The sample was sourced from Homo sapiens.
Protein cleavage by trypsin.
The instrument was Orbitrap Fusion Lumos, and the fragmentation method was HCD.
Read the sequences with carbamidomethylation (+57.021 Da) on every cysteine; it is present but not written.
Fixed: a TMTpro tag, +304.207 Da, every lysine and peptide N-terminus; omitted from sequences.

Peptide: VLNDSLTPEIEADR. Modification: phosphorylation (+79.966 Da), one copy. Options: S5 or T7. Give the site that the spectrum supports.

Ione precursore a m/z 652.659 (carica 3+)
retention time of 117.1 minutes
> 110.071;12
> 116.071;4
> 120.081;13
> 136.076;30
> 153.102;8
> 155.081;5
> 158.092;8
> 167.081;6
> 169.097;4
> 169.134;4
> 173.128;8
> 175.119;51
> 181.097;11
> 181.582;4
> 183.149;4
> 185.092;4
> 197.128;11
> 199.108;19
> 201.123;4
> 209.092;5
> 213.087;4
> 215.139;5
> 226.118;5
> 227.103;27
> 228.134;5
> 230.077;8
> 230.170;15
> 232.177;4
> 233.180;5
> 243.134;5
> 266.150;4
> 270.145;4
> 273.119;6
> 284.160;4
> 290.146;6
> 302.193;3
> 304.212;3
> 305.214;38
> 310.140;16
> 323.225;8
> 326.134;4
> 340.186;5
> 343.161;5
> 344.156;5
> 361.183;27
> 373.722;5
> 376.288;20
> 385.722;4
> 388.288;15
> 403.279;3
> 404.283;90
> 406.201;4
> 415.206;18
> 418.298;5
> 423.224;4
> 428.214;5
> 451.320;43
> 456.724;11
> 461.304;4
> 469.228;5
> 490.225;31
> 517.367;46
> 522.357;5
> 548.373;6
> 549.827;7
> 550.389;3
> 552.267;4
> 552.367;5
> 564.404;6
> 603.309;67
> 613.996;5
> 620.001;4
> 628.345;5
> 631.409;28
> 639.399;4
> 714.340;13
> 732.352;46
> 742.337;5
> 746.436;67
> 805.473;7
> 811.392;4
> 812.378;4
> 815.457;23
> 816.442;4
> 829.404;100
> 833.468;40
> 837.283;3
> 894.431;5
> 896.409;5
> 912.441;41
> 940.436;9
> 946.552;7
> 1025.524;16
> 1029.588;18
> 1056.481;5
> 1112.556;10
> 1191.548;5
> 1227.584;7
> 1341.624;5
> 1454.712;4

Position of the modification: T7. Written out: VLNDSLT[+79.9663]PEIEADR. b5 at 833.468 and b6 at 946.552: consistent with T7, not with S5.

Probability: 99%
Fragment annotation:
158.092,y1-NH3
173.128,internal SL-CO
175.119,y1
181.097,y3^2
199.108,internal PE-CO
201.123,internal SL
209.092,internal PE-H2O
215.139,internal EI-CO
227.103,internal PE
228.134,internal LN
230.077,internal ND
243.134,internal EI
273.119,y2-NH3
290.146,y2
305.214,tag ion
340.186,internal PEI
343.161,internal LND
344.156,y3-NH3
361.183,y3
376.288,a1
404.283,b1
406.201,y7-H2O^2
415.206,y7^2
456.724,y8-H3PO4^2
469.228,internal PEIE
490.225,y4
517.367,b2
603.309,y5
620.001,precursor-H3PO4^3
631.409,b3
714.340,y6-H2O
732.352,y6
746.436,b4
805.473,a5
811.392,y7-H2O
812.378,y7-NH3
815.457,b5-H2O
816.442,b5-NH3
829.404,y7
833.468,b5
912.441,y8-H3PO4
946.552,b6
1025.524,y9-H3PO4
1029.588,b7-H3PO4
1112.556,y10-H3PO4
1227.584,y11-H3PO4
1341.624,y12-H3PO4
1454.712,y13-H3PO4